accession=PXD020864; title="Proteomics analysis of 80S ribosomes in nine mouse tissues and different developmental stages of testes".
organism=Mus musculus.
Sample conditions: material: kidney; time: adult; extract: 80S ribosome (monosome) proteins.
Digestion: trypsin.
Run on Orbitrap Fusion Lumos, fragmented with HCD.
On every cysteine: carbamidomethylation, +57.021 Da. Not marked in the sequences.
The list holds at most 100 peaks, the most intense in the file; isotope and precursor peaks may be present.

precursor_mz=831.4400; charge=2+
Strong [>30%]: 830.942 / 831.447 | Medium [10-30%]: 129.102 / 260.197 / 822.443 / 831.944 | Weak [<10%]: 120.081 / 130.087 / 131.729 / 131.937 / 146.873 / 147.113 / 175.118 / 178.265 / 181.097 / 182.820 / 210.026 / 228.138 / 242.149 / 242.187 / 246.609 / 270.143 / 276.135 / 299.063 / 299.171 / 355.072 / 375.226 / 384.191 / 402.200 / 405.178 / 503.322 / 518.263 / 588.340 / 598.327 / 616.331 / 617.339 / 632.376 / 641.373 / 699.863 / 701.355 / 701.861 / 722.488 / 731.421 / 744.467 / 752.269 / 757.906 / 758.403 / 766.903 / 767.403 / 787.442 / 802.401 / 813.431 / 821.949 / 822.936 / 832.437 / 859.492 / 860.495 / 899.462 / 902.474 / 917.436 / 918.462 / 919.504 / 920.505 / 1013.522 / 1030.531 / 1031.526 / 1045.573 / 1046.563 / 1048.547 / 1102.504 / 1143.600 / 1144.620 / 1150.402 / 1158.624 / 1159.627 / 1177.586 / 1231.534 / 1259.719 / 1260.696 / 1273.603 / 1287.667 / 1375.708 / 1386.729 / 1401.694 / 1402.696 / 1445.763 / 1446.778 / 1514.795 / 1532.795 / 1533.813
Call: KSADTLWDIQKDLK selected as M+1
Certainty: high, 90%
Modifications: none; Monoisotopic mass: 1659.8832 Da; Bond coverage: 11 of 13; Protein: L-lactate dehydrogenase B chain (Ldhb, P16125); Organism: Mus musculus; Order taken from the database: A3-D4, T5-L6
Matched peaks:
| m/z | ion |
|---|---|
| 147.113 | y1 |
| 260.197 | y2 |
| 375.226 | y3 |
| 503.322 | y4 |
| 744.467 | y6 |
| 859.492 | y7 |
| 1045.573 | y8 |
| 1259.719 | y10 |
| 1445.763 | y12 |
| 1532.795 | y13 |
| 766.903 | y13²⁺ |
| 402.200 | b4 |
| 616.331 | b6 |
| 802.401 | b7 |
| 917.436 | b8 |
| 1030.531 | b9 |
| 1401.694 | b12 |
| 701.355 | b12²⁺ |
| 1514.795 | b13 |
| 757.906 | b13²⁺ |
| 129.102 | y1-H2O |
| 130.087 | y1-NH3 |
| 242.187 | y2-H2O |
| 270.143 | b3-NH3 |
| 384.191 | b4-H2O |
| 598.327 | b6-H2O |
| 588.340 | a6 |
| 821.949 | parent-H2O²⁺ |
| 822.443 | parent-NH3²⁺ |
| 242.149 | internal IQ |
| 617.339 | b6 iso1 |
| 701.861 | b12²⁺ iso1 |
| 758.403 | b13²⁺ iso1 |
| 767.403 | y13²⁺ iso1 |
| 860.495 | y7 iso1 |
| 1031.526 | b9 iso1 |
| 1402.696 | b12 iso1 |
| 1446.778 | y12 iso1 |